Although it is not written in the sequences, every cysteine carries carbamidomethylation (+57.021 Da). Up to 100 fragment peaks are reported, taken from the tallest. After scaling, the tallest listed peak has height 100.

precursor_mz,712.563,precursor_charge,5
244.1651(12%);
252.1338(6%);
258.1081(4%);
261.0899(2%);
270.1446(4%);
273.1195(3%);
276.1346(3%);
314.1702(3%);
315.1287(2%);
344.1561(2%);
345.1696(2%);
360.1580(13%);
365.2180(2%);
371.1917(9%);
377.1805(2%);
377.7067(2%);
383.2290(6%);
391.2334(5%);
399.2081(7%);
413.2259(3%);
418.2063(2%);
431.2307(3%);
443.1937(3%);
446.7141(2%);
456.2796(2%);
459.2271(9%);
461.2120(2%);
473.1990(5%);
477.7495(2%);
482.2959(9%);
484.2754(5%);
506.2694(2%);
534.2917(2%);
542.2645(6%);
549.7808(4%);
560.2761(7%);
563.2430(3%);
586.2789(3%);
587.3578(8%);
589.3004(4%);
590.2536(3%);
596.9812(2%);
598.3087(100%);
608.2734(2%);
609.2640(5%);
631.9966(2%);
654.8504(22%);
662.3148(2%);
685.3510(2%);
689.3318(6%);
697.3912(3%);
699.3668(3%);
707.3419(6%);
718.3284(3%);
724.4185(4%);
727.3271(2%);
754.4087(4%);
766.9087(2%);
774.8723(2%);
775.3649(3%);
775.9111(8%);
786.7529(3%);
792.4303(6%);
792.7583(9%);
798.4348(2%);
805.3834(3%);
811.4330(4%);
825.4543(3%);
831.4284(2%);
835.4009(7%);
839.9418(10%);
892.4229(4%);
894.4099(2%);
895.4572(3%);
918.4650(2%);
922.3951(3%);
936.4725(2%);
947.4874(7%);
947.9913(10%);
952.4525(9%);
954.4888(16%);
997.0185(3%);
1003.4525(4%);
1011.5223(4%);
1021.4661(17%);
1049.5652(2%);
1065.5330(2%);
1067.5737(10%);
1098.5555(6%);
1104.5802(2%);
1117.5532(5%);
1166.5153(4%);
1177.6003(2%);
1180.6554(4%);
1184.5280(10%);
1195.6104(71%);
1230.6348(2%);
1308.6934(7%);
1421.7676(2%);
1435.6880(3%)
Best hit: VMEVTFQGEYPATLVSQGAEIIPSGTEHPVFPK
Conf.: firm
PTMs: none; Calculated mass: 3557.7752 Da; Intensity explained: 77%; Bond coverage: 22 of 32; Source protein: FMR1-interacting protein NUFIP2 (NUFIP2, Q7Z417); Protein positions: 531-563; Organism: Homo sapiens; Observed mass: 3557.779 Da; Stretches of unproven order: V1-E3, P11-L14, S16-Q17, G25-E27, P29-V30, P32-K33
Fragment matches: y2 (244.17), y3 (391.23), y5 (587.36), y6 (724.42), y9 (1011.52), y9++ (506.27), y10 (1098.56), y10++ (549.78), y11 (1195.61), y11++ (598.31), y11+++ (399.21), y12 (1308.69), y12++ (654.85), y13 (1421.77), y14++ (775.91), y15++ (811.43), y16++ (839.94), y18++ (947.49), y18+++ (632.00), y19++ (997.02), y23+++ (792.43), b3 (360.16), b4 (459.23), b5 (560.28), b6 (707.34), b7 (835.40), b8 (892.42), b9 (1021.47), b10 (1184.53), y11-H2O (1177.60), y11-H2O++ (589.30), y14-H2O++ (766.91), y16-NH3++ (831.43), y17-NH3++ (895.46), b5-H2O (542.26), b6-H2O (689.33), b9-H2O (1003.45), b10-H2O (1166.52), a4 (431.23), internal PAT-H2O (252.13), internal GAE (258.11), internal ME (261.09), internal PAT (270.14), internal SQG (273.12), internal FQ (276.13), internal AEI (314.17), internal QGE (315.13), internal SQGA (344.16), internal GAEI (371.19), internal TFQ (377.18), internal PATL (383.23), internal PATLV (482.30), internal PSGTEH (609.26), y23+++ isotope (792.76), y18++ isotope (947.99)

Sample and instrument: The sample was obtained from Homo sapiens. Experimental condition: strain: U2OS; extract: His10-SUMO-2 conjugate purification (denaturing). Digestion of the proteins employed trypsin. MS2 fragmentation method: HCD.